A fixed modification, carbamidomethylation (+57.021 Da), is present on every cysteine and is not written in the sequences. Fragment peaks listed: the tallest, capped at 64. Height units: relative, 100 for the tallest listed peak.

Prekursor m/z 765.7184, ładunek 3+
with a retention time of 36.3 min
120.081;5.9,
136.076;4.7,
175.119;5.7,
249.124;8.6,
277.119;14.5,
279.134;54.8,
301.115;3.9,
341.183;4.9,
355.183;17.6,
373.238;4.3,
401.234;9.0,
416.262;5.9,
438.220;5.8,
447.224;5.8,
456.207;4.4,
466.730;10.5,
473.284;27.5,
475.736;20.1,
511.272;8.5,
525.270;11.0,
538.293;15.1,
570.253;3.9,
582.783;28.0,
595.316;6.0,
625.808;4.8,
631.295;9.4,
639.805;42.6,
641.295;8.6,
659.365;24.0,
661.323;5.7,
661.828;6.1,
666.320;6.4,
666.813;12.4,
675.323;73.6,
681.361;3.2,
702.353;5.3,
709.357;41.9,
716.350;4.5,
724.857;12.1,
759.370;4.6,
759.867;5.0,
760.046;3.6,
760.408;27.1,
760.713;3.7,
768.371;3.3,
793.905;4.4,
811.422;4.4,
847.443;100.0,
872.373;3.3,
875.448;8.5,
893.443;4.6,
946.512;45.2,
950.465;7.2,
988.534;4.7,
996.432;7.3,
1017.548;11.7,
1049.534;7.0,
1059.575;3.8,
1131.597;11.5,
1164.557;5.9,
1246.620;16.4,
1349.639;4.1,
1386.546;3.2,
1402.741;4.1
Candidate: RMIHGNPSGVDNAVSTWGGALR
Conf.: confident, 99%
Alternatives: nothing close
PTMs: none
Formula: C97H155N33O30S
Theoretical neutral mass: 2294.1338 Da
Source protein: Mevalonate kinase (MVK, Q03426)
Protein positions: 194-215
Observed mass: 2294.133 Da
Residues the ladder does not order: R1-I3, P7-S8, G19-L21
Peaks accounted for:
175.119  y1+
301.115  int. DNA
341.183  int. PSGV
355.183  b6++
373.238  a3+
401.234  b3+
416.262  y4+
438.220  b8-H2O++
447.224  b8++
456.207  int. PSGVD
466.730  b9-H2O++
473.284  y5+
475.736  b9++
525.270  b10++
538.293  b4+
570.253  int. PSGVDN
582.783  b11++
595.316  b5+
631.295  b12-NH3++
639.805  b12++
659.365  y6+
666.320  b13-H2O++
666.813  b13-NH3++
675.323  b13++
681.361  a6+
709.357  b6+
716.350  b14-NH3++
724.857  b14++
759.370  b15-H2O++
759.867  b15-NH3++
760.046  prec-NH3+++
760.408  y7+
768.371  b15++
793.905  y16++
847.443  y8+
893.443  b8+
946.512  y9+
950.465  b9+
1017.548  y10+
1049.534  b10+
1131.597  y11+
1164.557  b11+
1246.620  y12+
1349.639  b13+

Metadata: The sample originates from Homo sapiens. The fragmentation method was HCD.